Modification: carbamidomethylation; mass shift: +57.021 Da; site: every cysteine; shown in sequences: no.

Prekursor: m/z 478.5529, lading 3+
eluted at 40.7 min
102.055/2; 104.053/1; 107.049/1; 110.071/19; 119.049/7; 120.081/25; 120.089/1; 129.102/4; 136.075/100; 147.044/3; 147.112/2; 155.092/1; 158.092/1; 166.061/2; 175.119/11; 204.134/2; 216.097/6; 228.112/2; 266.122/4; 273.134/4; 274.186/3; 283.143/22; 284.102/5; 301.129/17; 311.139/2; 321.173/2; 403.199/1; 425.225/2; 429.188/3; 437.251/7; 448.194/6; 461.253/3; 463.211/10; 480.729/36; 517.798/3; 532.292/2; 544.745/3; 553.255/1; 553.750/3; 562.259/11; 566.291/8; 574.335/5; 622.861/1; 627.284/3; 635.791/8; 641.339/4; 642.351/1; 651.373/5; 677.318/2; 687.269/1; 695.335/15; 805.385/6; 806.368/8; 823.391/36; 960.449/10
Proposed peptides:
  YFYHQEEYVR (prob. 99%)
Mods: none
Precursor mass error: -3.0 ppm
Cleavages seen: 9 of 9
Neutral mass: 1432.637 Da
Order taken from the database: none
Ion assignments: 136.08 [imm Y], 480.73 [y7++], 823.39 [y6], 120.08 [imm F], 283.14 [a2], 110.07 [imm H], 301.13 [int YH], 695.34 [y5], 562.26 [y8++], 175.12 [y1], 960.45 [y7], 635.79 [y9++], 806.37 [y6-NH3], 566.29 [y4], 437.25 [y3], 448.19 [int FYH], 805.39 [y6-H2O], 266.12 [int HQ], 273.13 [int YH-CO], 553.75 [y8-NH3++], 429.19 [int YHQ], 627.28 [y9-NH3++], 274.19 [y2], 102.06 [imm E], 311.14 [b2], 677.32 [y5-H2O], 158.09 [y1-NH3], 403.20 [y6-H2O++], 553.26 [y8-H2O++]

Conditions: Sample species: Homo sapiens. The sample: material: lung tissue; clinical group: adjacent non-malignant lung tissue; method: nanoLC-MS/MS, Q Exactive Plus, data-dependent, label-free. The peptide ions were fragmented by HCD.